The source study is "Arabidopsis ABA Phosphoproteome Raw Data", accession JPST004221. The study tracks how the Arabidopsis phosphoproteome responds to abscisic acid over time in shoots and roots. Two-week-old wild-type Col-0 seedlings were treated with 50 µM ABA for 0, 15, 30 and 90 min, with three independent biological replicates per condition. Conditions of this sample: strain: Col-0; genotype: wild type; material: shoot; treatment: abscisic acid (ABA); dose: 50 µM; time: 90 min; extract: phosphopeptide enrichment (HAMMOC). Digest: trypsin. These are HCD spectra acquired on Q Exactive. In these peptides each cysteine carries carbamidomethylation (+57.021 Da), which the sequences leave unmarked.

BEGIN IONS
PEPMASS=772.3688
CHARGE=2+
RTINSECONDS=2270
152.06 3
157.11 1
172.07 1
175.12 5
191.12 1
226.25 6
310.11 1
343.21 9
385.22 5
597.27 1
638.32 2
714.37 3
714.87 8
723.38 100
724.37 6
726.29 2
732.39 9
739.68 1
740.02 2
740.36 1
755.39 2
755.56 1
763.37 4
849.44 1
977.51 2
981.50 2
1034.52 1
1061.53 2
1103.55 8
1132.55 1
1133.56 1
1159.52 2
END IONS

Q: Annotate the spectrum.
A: 175.12 -> y1 +R, 343.21 -> y3 +PA, 1159.52 -> y10, 385.22 -> b3 +RID, 849.44 -> b7, 977.51 -> b8 +Q, 1034.52 -> b9 +G, 157.11 -> y1-H2O, 1061.53 -> y10-H3PO4, 1103.55 -> b10-H3PO4, 723.38 -> prec-H3PO4 2+, 763.37 -> prec-H2O 2+

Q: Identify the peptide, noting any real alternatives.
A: RIDSTYIQGS[Phospho]PAR - 0.99

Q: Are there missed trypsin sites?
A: 1 skipped, after R1.

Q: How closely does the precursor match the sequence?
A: Expected m/z 772.3669; deviation +2.5 ppm.